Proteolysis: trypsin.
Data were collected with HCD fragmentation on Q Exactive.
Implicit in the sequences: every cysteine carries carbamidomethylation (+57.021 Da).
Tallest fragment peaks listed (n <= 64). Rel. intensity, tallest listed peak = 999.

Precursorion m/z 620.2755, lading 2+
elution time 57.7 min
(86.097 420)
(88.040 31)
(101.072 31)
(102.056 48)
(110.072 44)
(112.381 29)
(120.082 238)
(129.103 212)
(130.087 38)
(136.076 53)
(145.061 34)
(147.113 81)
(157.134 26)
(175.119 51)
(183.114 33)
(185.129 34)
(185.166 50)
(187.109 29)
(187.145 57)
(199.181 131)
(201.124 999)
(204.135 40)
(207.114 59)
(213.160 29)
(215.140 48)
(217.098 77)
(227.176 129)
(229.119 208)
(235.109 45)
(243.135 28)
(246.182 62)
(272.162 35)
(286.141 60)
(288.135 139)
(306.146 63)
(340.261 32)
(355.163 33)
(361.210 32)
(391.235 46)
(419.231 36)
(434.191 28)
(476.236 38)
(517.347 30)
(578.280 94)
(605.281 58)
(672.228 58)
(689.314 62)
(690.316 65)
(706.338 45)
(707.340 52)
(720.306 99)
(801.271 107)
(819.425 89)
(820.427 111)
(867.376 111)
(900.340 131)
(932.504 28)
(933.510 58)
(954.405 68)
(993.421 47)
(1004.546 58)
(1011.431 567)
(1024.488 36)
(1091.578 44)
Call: DIGSFDEDDVK
Estimated probability: 0.99
Not ruled out: none
Calculated mass: 1238.5303 Da
Bonds covered: 9 of 10
Neutral mass: 1238.536 Da
Cleavage: one end was not made by the enzyme
Residues whose order the peaks leave open: D1-I2
What each peak is:
(86.097 420) imm L/I
(88.040 31) a1
(101.072 31) unassigned
(102.056 48) imm E
(110.072 44) unassigned
(112.381 29) unassigned
(120.082 238) imm F
(129.103 212) y1-H2O
(130.087 38) y1-NH3
(136.076 53) unassigned
(145.061 34) int. GS
(147.113 81) y1
(157.134 26) unassigned
(175.119 51) unassigned
(183.114 33) unassigned
(185.129 34) unassigned
(185.166 50) unassigned
(187.109 29) unassigned
(187.145 57) unassigned
(199.181 131) unassigned
(201.124 999) a2
(204.135 40) unassigned
(207.114 59) int. SF-CO
(213.160 29) unassigned
(215.140 48) unassigned
(217.098 77) int. SF-H2O
(227.176 129) unassigned
(229.119 208) b2
(235.109 45) int. SF
(243.135 28) unassigned
(246.182 62) y2
(272.162 35) unassigned
(286.141 60) b3
(288.135 139) unassigned
(306.146 63) unassigned
(340.261 32) unassigned
(355.163 33) b4-H2O
(361.210 32) y3
(391.235 46) unassigned
(419.231 36) unassigned
(434.191 28) y7++
(476.236 38) y4
(517.347 30) unassigned
(578.280 94) unassigned
(605.281 58) y5
(672.228 58) unassigned
(689.314 62) unassigned
(690.316 65) unassigned
(706.338 45) unassigned
(707.340 52) unassigned
(720.306 99) y6
(801.271 107) unassigned
(819.425 89) unassigned
(820.427 111) unassigned
(867.376 111) y7
(900.340 131) unassigned
(932.504 28) unassigned
(933.510 58) unassigned
(954.405 68) y8
(993.421 47) y9-H2O
(1004.546 58) unassigned
(1011.431 567) y9
(1024.488 36) unassigned
(1091.578 44) unassigned